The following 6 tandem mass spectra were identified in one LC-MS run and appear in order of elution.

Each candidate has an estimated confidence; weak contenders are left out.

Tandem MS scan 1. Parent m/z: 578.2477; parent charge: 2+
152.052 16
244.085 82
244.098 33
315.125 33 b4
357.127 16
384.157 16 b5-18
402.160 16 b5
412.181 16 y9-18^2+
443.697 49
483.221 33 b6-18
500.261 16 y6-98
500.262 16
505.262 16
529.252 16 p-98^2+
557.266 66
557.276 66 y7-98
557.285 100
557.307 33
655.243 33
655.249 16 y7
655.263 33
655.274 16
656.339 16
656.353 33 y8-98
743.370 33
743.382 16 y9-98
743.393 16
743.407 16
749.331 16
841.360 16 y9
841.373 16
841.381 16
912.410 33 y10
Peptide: DGAASVGGS(+79.97)AGAR [90%]
Share of listed intensity explained: 34%
Source protein: SART-1 family protein (CHLRE_03g156100v5, A0A2K3DW25)
Residues: 534-546

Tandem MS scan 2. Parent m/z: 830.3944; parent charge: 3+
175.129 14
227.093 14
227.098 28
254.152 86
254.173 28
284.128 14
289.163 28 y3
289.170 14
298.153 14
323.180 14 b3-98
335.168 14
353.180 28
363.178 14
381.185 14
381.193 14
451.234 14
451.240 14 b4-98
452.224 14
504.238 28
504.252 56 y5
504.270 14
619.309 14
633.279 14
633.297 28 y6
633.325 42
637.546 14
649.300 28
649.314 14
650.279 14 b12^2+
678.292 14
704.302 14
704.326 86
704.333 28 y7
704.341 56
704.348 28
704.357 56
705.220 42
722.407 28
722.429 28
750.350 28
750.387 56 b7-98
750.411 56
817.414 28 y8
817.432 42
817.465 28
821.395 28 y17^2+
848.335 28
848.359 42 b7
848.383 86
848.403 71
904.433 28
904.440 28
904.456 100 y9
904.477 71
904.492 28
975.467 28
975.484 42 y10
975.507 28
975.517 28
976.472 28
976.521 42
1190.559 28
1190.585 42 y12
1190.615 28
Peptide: RPS(+79.97)QEGLPGPEASQASLAESQGGR [90%]
Share of listed intensity explained: 25%

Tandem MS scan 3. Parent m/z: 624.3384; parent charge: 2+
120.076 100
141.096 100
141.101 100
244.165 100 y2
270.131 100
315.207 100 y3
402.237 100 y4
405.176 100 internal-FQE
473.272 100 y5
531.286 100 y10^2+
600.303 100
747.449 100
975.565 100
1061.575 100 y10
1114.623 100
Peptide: SVFQEIAASAPK [90%]
Share of listed intensity explained: 47%
Source protein: Uncharacterized protein (CHLRE_08g372000v5, A0A2K3DH99)
Residues: 305-316

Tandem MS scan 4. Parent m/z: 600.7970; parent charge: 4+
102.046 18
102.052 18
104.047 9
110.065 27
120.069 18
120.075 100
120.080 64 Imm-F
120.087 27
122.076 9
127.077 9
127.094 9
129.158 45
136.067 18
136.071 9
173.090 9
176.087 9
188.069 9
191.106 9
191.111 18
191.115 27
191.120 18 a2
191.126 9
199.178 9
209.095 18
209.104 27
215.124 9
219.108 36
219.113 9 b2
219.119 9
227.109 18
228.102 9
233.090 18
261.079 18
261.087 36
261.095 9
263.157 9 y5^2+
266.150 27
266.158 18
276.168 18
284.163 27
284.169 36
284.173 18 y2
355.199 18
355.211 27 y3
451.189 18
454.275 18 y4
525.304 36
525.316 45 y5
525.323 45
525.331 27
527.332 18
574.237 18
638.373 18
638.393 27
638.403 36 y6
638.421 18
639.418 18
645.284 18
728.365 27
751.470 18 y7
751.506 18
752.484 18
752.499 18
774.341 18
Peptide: FAMESYFKGDSGEAELLAVAHK [90%]
Share of listed intensity explained: 19%

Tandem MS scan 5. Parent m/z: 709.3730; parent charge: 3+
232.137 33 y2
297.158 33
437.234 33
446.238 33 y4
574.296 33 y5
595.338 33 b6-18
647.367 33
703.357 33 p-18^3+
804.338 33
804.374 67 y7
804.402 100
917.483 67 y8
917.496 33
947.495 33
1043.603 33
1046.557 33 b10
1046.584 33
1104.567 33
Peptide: VALTDLSAQFYLTEQDVGR [90%]
Share of listed intensity explained: 45%
Source protein: E1 ubiquitin-activating enzyme (CHLRE_09g386400v5, A8J1C1)
Residues: 93-111

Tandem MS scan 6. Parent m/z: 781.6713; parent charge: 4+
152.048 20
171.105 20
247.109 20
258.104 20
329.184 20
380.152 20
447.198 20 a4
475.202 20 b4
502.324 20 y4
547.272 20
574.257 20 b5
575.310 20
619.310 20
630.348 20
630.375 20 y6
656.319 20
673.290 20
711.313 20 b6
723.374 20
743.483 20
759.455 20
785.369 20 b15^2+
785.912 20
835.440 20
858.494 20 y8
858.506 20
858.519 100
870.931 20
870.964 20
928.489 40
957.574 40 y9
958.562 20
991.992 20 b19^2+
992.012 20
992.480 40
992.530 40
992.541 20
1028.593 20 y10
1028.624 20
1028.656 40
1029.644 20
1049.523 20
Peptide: (-17.03)-QPEHVHAGVSRPYAGVADQLAVDLGAELLK [90%]
Share of listed intensity explained: 24%
Source protein: Transaldolase (CHLRE_01g032650v5, A0A2K3E6V1)
Residues: 114-143

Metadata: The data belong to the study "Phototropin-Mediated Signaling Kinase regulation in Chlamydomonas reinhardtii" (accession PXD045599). Sample: Chlamydomonas reinhardtii. Phosphoproteomics of Chlamydomonas reinhardtii wild type and phototropin mutant cells to find kinases in the phototropin signaling pathway. Cells were dark acclimated and then exposed to blue light. The peptides come from proteins digested with trypsin. Mass spectrometer: TripleTOF 5600.